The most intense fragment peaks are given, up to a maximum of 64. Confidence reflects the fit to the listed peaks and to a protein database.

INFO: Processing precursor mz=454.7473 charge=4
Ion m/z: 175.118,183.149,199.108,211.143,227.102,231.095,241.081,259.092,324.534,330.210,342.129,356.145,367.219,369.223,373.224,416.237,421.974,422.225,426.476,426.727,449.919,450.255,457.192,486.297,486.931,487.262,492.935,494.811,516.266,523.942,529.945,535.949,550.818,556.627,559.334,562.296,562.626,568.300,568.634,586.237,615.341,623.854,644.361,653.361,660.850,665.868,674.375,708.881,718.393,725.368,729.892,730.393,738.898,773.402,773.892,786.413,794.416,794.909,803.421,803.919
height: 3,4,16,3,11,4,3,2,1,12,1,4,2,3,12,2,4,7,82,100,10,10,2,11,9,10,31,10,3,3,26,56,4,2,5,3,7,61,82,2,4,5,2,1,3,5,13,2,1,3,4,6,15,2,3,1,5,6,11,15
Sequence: IPEETEEPIRPRPPR
Estimated confidence: confident
Mods: none
Molecular formula: C79H130N24O25
Calculated mass: 1814.9639 Da
Bond coverage: 9 of 14
Species: Homo sapiens
Observed mass: 1814.960 Da
Interpreted peaks: y14 4+ isotope (426.727), y14 3+ isotope (568.634), y14 4+ (426.476), y14 3+ (568.300), y13 3+ (535.949), y12 3+ (492.935), int(PE-CO) (199.108), y13 2+ isotope (803.919), y12 2+ (738.898), y11 2+ (674.375), y9 3+ (373.224), y8 3+ (330.210), int(PE) (227.102), y13 2+ (803.421), y8-NH3 2+ (486.297), y11 3+ isotope (450.255), y11 3+ (449.919), y8 2+ (494.811), y13-NH3 2+ (794.909), y12-H2O 2+ isotope (730.393), y10 2+ (623.854), y9 2+ (559.334), y11-NH3 2+ (665.868), y13-H2O 2+ (794.416), a2 (183.149), int(PEE) (356.145), y12-H2O 2+ (729.892), y9-NH3 2+ (550.818), y10-NH3 2+ (615.341), int(ET) (231.095), b2 (211.143), y3 (369.223), int(EE-H2O) (241.081), y1 (175.118), int(PEETE) (586.237), y10 3+ (416.237), int(PEET) (457.192), int(EE) (259.092)

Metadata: Biological source: Homo sapiens. Protein digestion was performed with trypsin. The data were collected using HCD fragmentation.